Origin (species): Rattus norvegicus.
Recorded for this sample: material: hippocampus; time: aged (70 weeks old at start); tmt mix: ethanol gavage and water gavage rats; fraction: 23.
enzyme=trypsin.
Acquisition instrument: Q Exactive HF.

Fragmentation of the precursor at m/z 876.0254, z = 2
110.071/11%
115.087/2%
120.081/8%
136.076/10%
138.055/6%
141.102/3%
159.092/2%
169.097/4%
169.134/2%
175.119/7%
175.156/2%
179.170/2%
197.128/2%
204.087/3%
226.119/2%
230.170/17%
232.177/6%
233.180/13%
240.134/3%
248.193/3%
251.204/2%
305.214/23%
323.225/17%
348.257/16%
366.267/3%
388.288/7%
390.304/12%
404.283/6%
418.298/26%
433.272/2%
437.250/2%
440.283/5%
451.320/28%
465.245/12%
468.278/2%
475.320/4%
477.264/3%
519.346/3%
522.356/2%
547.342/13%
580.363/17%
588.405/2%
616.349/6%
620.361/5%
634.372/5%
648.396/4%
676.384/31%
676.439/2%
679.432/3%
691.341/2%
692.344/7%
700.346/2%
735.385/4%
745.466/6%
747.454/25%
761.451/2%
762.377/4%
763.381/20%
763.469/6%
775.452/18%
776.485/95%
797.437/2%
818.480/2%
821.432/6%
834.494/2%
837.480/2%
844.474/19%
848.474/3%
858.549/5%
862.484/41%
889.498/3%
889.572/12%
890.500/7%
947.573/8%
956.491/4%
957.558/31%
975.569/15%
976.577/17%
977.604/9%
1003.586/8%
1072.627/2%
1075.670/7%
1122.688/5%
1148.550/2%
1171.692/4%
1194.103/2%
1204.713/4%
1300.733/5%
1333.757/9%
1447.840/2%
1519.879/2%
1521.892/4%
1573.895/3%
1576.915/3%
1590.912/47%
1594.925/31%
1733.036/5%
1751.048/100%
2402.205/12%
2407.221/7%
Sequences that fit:
#1 [TMTpro]-IEEVSLPVEK[TMTpro] | 99%
PTMs: a TMTpro tag on the N-terminus and a TMTpro tag on K10; Share of listed intensity explained: 56%; Bond coverage: 9 of 9; Observed mass: 1750.036 Da
Peak annotations:
451.320 y1
580.363 y2
679.432 y3
776.485 y4
889.572 y5
1075.670 y7
1204.713 y8
1333.757 y9
418.298 b1
547.342 b2
676.384 b3
775.452 b4
862.484 b5
975.569 b6
1072.627 b7
1171.692 b8
1300.733 b9
844.474 b5-H2O
957.558 b6-H2O
390.304 a1
519.346 a2
648.396 a3
747.454 a4
834.494 a5
947.573 a6
1751.048 p
305.214 cleaved tag
976.577 b6 M+1